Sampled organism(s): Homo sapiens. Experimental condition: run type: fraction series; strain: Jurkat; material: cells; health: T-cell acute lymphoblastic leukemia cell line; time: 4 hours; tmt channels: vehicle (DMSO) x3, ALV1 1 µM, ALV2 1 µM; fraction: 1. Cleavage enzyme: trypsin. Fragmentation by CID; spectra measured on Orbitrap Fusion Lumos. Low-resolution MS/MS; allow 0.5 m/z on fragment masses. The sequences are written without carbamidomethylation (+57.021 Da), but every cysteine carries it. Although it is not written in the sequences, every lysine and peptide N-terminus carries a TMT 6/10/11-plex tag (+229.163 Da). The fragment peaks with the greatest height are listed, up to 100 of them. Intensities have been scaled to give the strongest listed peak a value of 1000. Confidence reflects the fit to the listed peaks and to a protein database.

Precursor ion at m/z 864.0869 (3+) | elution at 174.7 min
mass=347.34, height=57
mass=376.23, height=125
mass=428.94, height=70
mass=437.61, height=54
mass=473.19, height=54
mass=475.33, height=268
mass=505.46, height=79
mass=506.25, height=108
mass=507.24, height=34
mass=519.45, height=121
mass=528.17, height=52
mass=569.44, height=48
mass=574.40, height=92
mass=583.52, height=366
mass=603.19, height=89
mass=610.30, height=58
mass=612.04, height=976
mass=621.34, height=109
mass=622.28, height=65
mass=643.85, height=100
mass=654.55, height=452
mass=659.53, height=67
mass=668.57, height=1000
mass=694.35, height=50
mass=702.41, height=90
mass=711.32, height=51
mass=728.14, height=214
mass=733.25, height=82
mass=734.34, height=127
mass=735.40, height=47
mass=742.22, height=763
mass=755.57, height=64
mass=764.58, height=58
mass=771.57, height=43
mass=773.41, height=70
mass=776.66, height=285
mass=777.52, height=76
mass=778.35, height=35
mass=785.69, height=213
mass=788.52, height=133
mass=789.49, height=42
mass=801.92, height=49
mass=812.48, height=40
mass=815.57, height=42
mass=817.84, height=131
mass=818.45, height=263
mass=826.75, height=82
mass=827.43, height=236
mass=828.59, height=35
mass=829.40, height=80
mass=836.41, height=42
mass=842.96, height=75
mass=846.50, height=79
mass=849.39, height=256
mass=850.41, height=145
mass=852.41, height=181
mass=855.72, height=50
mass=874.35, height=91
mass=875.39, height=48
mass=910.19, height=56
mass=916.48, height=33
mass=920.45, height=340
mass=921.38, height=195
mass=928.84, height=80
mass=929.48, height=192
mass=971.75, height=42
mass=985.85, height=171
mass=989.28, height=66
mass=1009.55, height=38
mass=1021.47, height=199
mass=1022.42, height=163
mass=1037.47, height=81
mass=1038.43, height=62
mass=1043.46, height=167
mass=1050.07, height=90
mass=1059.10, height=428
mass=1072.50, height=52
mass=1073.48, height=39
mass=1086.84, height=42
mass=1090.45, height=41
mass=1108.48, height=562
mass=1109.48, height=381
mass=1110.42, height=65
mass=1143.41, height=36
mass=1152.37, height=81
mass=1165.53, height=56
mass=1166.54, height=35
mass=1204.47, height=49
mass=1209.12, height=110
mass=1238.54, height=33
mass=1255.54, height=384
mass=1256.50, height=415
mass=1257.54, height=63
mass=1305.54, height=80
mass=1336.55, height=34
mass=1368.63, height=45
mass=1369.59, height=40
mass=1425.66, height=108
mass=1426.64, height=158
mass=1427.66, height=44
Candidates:
1) QDHTYYQGLFSTADLDSMLR, near certain, 99%
Modified residues: only the fixed ones | Precursor error: +0.6 ppm | From protein: Ribosomal oxygenase 1 (RIOX1, Q9H6W3) | Measured neutral mass: 2589.239 Da | Residues whose order the peaks leave open: Q1-D2, S17-M18, L19-R20
Fragment ions: y4+ = 506.25 | y5+ = 621.34 | y6+ = 734.34 | y7+ = 849.39 | y8+ = 920.45 | y9+ = 1021.47 | y10+ = 1108.48 | y11+ = 1255.54 | y12+ = 1368.63 | y13+ = 1425.66 | b2+ = 473.19 | b3+ = 610.30 | b4+ = 711.32 | b5+ = 874.35 | b6+ = 1037.47 | b6++ = 519.45 | b7+ = 1165.53 | b7++ = 583.52 | b8++ = 612.04 | b9++ = 668.57 | b10++ = 742.22 | b11++ = 785.69 | b15++ = 985.85 | b16++ = 1043.46 | b18++ = 1152.37 | y10-H2O+ = 1090.45 | y11-NH3+ = 1238.54 | b4-NH3+ = 694.35 | y4+ isotope = 507.24 | y6+ isotope = 735.40 | y7+ isotope = 850.41 | b5+ isotope = 875.39 | y8+ isotope = 921.38 | y9+ isotope = 1022.42 | b6+ isotope = 1038.43 | y10+ isotope = 1109.48 | b7+ isotope = 1166.54 | y12+ isotope = 1369.59